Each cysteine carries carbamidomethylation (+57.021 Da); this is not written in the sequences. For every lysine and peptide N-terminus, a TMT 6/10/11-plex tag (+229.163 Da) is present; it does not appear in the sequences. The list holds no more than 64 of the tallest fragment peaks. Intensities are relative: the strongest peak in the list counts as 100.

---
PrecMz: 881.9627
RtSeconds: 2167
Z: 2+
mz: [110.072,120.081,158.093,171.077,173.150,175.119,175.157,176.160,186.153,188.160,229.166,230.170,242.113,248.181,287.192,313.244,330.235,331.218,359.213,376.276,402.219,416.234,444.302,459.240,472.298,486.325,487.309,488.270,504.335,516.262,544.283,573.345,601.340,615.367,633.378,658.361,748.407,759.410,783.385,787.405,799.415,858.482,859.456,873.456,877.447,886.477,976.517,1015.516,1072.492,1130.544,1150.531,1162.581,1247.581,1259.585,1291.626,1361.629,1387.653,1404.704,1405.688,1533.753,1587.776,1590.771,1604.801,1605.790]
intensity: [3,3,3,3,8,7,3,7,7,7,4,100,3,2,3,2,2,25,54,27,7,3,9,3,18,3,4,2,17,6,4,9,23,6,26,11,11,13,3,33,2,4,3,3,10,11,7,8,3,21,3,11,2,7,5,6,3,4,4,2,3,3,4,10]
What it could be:
- ELEGEVEN[+0.9840]EQK [secure, 99%]
Molecular formula: C69[13C]8H125N15[15N]2O29
Calculated mass: 1761.9038 Da
Bond coverage: 10 of 10
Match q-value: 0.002
Measured neutral mass: 1761.911 Da
Residues the ladder does not order: none
Labelled peaks: [(230.170, "intact tag"), (331.218, "a1"), (359.213, "b1"), (376.276, "y1"), (444.302, "a2"), (472.298, "b2"), (486.325, "y2-H2O"), (487.309, "y2-NH3"), (504.335, "y2"), (544.283, "y7-H2O^2+"), (573.345, "a3"), (601.340, "b3"), (615.367, "y3-H2O"), (633.378, "y3"), (658.361, "b4"), (748.407, "y4"), (759.410, "a5"), (787.405, "b5"), (858.482, "a6"), (877.447, "y5"), (886.477, "b6"), (976.517, "y6"), (1015.516, "b7"), (1130.544, "b8"), (1162.581, "y8"), (1259.585, "b9"), (1291.626, "y9"), (1387.653, "b10"), (1404.704, "y10")]

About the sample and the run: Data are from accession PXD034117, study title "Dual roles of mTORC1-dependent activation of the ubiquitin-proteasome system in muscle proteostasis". In terms of species, the sample is from Mus musculus. Experimental condition: material: skeletal muscle. The enzyme used for digestion was trypsin. Analysis was carried out on Q Exactive HF.